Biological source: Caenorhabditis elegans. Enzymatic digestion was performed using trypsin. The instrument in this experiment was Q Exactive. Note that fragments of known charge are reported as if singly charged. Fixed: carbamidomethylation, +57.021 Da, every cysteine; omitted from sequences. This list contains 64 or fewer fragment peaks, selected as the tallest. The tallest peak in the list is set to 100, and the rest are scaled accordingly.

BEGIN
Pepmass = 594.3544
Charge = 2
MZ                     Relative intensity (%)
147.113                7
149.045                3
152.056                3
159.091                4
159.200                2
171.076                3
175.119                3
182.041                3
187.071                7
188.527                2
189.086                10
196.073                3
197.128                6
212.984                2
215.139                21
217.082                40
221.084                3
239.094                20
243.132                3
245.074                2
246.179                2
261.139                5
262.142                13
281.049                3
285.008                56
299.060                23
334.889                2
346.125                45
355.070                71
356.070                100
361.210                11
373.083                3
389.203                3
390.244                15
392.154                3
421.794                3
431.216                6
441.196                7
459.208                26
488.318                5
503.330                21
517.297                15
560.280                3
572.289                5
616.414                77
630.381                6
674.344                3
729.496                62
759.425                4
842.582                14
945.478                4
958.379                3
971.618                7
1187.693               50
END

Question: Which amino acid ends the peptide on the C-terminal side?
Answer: Lysine, i.e. K.

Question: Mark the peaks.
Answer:
  147.113 y1
  189.086 a2
  215.139 internal EL-CO
  217.082 b2
  243.132 internal EL
  245.074 internal DE
  346.125 b3
  390.244 y3
  421.794 y7 2+
  431.216 a4
  441.196 b4-H2O
  459.208 b4
  503.330 y4
  572.289 b5
  616.414 y5
  729.496 y6
  842.582 y7
  971.618 y8
  1187.693 precursor

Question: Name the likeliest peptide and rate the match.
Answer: TDELIILSRK (99%)

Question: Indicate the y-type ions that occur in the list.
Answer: y1, y3, y4, y5, y6, y7 and y8.

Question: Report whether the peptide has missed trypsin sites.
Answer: Cleavage was missed after R9, for a total of 1.